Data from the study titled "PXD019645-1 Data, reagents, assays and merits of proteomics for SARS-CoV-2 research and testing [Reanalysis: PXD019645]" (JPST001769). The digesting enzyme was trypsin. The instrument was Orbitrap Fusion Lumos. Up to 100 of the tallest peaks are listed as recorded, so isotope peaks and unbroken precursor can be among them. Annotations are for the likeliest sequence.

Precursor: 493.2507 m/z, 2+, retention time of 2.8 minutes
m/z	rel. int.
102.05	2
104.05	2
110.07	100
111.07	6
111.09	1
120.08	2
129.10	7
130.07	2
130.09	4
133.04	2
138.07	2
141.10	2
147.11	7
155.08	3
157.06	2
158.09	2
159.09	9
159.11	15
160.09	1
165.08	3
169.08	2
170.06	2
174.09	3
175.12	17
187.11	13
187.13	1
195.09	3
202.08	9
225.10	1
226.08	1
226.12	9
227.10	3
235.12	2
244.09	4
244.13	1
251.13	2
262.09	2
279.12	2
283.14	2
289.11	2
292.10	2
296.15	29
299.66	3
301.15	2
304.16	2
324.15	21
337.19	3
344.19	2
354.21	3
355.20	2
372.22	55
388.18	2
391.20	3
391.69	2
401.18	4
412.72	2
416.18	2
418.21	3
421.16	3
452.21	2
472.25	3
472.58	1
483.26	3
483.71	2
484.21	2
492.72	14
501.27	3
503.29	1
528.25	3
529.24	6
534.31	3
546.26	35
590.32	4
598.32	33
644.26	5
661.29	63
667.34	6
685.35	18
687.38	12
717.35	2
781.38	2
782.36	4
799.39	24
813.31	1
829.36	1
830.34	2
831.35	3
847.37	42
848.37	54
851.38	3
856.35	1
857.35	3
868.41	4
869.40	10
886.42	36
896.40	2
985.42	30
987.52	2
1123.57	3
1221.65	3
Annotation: y1 +K 147.11; y3 +PQ 372.22; y4 +E 501.27; y5 +P 598.32; y5++ 299.66; y6 +S 685.35; y7 +N 799.39; y8 +S 886.42; b2 +VS 187.11; b3 +N 301.15; b4 +S 388.18; y1-H2O 129.10; y1-NH3 130.09; y3-H2O 354.21; y3-NH3 355.20; y4-H2O 483.26; y6-H2O 667.34; y7-H2O 781.38; y7-NH3 782.36; y7-H2O++ 391.20; y7-NH3++ 391.69; y8-H2O 868.41; y8-NH3 869.40; b3-H2O 283.14; a2 159.11; internal SNS 289.11; internal PEPQ 452.21; Imm-E 102.05
Top hit: VSNSPEPQK
Posterior probability: 99%
Mods: none | Elemental formula: C41H68N12O16 | Calculated monoisotopic mass: 984.4876 Da | Precursor error: -0.8 ppm | Bond coverage: 7 of 8 | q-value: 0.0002 | Neutral mass: 984.487 Da | Residues the ladder does not order: P7-Q8